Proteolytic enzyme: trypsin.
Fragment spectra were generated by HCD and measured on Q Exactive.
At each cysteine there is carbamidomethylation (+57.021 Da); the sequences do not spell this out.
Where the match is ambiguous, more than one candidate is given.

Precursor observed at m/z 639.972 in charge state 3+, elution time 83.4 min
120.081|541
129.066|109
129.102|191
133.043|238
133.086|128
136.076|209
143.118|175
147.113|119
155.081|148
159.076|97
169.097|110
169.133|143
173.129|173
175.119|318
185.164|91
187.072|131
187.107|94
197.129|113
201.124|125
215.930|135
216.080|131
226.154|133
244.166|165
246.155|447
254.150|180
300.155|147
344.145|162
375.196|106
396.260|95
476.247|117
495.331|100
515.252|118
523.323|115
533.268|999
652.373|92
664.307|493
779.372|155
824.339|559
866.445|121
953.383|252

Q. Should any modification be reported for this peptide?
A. No reportable modification.

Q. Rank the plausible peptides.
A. GLGPVVLDDVECMGTEAR (confident)

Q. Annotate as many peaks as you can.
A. y1 175.119, y2 246.155, y3 375.196, y4 476.247, y5 533.268, y6 664.307, y7 824.339, y8 953.383, b6 523.323, y5-H2O 515.252, a2 143.118, a6 495.331, int(GP) 155.081, int(GT) 159.076, int(PV-CO) 169.133, int(PV) 197.129, int(GPV) 254.150, int(LDD) 344.145, immonium C(cam) 133.043

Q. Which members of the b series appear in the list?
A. b6.

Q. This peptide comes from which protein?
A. Scavenger receptor cysteine-rich domain-containing protein DMBT1 (Cdcp3, A0A1L1SUH6), residues 1540 to 1557.